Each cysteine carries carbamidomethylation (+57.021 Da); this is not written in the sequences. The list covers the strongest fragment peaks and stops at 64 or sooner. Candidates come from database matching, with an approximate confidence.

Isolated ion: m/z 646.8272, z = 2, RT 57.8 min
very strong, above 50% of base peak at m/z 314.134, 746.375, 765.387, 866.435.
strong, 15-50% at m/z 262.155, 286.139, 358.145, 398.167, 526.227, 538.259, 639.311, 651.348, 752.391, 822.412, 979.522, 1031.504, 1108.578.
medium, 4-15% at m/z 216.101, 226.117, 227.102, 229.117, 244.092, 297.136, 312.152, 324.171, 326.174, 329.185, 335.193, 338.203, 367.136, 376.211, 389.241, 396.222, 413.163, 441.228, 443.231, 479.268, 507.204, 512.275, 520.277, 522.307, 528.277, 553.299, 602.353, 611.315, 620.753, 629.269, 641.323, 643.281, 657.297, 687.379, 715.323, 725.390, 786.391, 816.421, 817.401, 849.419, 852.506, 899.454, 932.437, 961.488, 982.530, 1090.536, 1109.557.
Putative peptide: (ac)-AAELTNLFESR (prob. 85%); else another sequence or form (prob. 15%)
PTMs: acetylation on the N-terminus
Elemental formula: C56H89N15O20
Monoisotopic mass: 1291.6408 Da
Precursor error: -0.8 ppm
Explained intensity: 42%
Bonds covered: 7 of 10
Order not shown by the fragments: A1-A2, F8-E9, S10-R11
What each peak is:
| m/z | ion |
|---|---|
| 262.155 | y2 |
| 286.139 | a3 |
| 314.134 | b3 |
| 326.174 | y5²⁺ |
| 528.277 | b5 |
| 538.259 | y4 |
| 651.348 | y5 |
| 765.387 | y6 |
| 849.419 | y7-NH3 |
| 866.435 | y7 |
| 979.522 | y8 |
| 1031.504 | b9 |
| 1090.536 | y9-H2O |
| 1108.578 | y9 |

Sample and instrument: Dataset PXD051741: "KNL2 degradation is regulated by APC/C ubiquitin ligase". organism=Arabidopsis thaliana. Sample details: extract: IgG bead affinity purification, in-gel tryptic digest. Digestion was done with trypsin. Recorded on maXis.